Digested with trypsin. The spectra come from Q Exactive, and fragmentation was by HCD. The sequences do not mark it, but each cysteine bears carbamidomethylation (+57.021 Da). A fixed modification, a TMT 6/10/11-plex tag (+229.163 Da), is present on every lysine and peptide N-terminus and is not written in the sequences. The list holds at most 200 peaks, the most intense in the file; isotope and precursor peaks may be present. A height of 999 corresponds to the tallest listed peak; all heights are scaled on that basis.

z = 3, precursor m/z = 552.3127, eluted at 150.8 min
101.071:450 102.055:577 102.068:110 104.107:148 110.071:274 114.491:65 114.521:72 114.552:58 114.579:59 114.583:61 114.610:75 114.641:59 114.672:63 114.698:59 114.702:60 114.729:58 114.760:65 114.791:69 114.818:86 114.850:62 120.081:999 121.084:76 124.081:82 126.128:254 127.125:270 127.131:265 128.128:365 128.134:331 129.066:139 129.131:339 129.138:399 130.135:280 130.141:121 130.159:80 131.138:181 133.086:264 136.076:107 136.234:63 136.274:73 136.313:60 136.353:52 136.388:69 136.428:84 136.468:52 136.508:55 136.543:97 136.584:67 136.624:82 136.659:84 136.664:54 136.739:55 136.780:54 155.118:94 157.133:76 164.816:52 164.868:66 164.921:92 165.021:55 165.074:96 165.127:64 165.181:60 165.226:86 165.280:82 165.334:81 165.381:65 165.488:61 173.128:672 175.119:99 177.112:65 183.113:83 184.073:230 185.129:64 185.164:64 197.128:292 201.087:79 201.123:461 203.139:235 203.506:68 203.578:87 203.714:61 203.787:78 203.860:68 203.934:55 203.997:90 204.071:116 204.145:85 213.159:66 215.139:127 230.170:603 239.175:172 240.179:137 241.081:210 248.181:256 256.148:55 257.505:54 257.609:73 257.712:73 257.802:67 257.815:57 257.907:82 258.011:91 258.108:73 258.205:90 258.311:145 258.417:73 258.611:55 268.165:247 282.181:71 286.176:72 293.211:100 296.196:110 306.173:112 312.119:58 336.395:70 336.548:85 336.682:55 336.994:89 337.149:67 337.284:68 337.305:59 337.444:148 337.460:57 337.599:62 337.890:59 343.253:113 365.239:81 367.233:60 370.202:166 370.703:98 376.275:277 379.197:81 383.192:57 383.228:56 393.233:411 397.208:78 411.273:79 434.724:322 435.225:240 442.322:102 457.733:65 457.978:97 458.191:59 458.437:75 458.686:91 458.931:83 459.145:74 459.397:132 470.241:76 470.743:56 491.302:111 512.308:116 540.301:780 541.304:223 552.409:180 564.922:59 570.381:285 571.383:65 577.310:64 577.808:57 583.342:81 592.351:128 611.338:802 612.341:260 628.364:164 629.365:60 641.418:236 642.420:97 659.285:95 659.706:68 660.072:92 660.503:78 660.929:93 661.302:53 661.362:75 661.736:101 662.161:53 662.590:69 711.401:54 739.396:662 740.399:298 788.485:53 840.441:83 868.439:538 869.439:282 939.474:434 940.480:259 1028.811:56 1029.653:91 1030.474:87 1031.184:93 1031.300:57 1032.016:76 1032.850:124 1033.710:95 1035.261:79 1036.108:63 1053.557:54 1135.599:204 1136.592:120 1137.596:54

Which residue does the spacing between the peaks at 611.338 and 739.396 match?
Measured gap 128.058 versus residue mass 128.059: a match to glutamine (Q).

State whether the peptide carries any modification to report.
The answer is no.

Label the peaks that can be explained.
y2 +LA 203.139; b1 +Y 393.233; b2 +F 540.301; b3 +A 611.338; b4 +Q 739.396; b5 +E 868.439; b6 +A 939.474; y2-H2O 185.129; b8-H2O 1135.599; a1 365.239; a2 512.308; a3 583.342; a4 711.401; a5 840.441; int ALT-H2O 268.165; int ALT 286.176; Imm-Q 101.071; Imm-E 102.055; Imm-F 120.081; Imm-Y 136.076; cleaved tag 230.170; tag reporter 126.128; tag reporter 127.125; tag reporter 127.131; tag reporter 128.128; tag reporter 128.134; tag reporter 129.131; tag reporter 129.138; tag reporter 130.135; tag reporter 130.141; tag reporter 131.138; Imm-F isotope 121.084; b2 isotope 541.304; b3 isotope 612.341; b4 isotope 740.399; b5 isotope 869.439; b6 isotope 940.480

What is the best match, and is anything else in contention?
1. YFAQEALTVLSLA: 0.99

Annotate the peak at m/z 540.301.
Peak at m/z 540.301, assigned b2: the first 2 residues (YF), charge 1+.

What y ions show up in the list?
y2.